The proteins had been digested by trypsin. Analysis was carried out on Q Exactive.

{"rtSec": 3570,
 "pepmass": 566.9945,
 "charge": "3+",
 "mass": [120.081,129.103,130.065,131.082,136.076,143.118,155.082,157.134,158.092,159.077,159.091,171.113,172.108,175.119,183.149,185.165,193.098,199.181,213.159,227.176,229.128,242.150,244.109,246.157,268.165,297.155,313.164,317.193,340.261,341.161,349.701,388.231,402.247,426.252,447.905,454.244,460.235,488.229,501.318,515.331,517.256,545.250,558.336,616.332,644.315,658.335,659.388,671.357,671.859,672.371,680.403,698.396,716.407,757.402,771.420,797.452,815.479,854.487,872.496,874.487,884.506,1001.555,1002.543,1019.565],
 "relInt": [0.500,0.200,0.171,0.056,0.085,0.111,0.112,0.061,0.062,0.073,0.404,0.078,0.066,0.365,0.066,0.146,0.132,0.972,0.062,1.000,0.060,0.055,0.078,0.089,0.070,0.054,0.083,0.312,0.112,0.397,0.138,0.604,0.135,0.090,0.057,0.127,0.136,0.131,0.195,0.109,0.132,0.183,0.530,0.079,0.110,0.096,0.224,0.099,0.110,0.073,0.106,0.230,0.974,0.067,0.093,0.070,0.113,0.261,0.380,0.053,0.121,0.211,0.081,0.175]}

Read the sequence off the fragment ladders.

Precursor m/z 566.9945 at 3+ works out to 1697.962 Da neutral mass.

y series read C-terminus first; origin at water plus a proton (19.018):
y1 175.119: +156.101 = R
y2 246.157: +71.038 = A
y3 317.193: +71.036 = A
y4 388.231: +71.038 = A
y5 501.318: +113.087 = L/I
y6 558.336: +57.018 = G
y7 659.388: +101.052 = T
y8 716.407: +57.019 = G
y9 815.479: +99.072 = V
y10 872.496: +57.017 = G
y11 1019.565: +147.069 = F
From: last y ion; to: whole peptide (MH+); difference: 679.40 = an unassigned stretch

The b-ion series, read from the N-terminus, with a start of 1.007 (one proton):
b2 227.176: +226.169 = perhaps L/I + L/I
b3 340.261: +113.085 = L/I
b 884.506: +544.245 = an unassigned stretch

Between the cleavages of b 340.261 and y 1019.565, by the precursor mass: 340.15 = an unassigned stretch

So far the sequence reads [226.169 Da]L[340.15 Da]FGVGTGLAAAR, with masses in place of the unread parts. L is written for L/I.

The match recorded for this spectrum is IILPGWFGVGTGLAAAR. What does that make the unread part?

- II: calculated 226.168, observed 226.169
- PGW: calculated 340.154, observed 340.15
Total: 1697.962 Da calculated, 1697.962 Da from the precursor.

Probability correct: 99%
Fragment matches:
| m/z | ion |
|---|---|
| 227.176 | b2 |
| 716.407 | y8 |
| 199.181 | a2 |
| 388.231 | y4 |
| 558.336 | y6 |
| 120.081 | Imm-F |
| 159.091 | Imm-W |
| 341.161 | int(PGW) |
| 872.496 | y10 |
| 175.119 | y1 |
| 317.193 | y3 |
| 854.487 | y10-H2O |
| 698.396 | y8-H2O |
| 659.388 | y7 |
| 1001.555 | y11-H2O |
| 501.318 | y5 |
| 545.250 | int(PGWFG) |
| 1019.565 | y11 |
| 349.701 | y8-H2O^2+ |
| 488.229 | int(PGWF) |
| 454.244 | int(LPGW) |
| 884.506 | b8 |
| 815.479 | y9 |
| 340.261 | b3 |
| 155.082 | int(PG) |
| 143.118 | int(GL-CO) |
| 671.859 | y14-H2O^2+ M+1 |
| 671.357 | y14-H2O^2+ |
| 246.157 | y2 |
| 1002.543 | y11-NH3 |
| 171.113 | int(GL) |
| 244.109 | int(GW) |
| 159.077 | int(GT) |
| 268.165 | int(LPG) |
| 158.092 | y1-NH3 |
| 229.128 | y2-NH3 |
| 131.082 | int(GT-CO) |
| 242.150 | int(GLA) |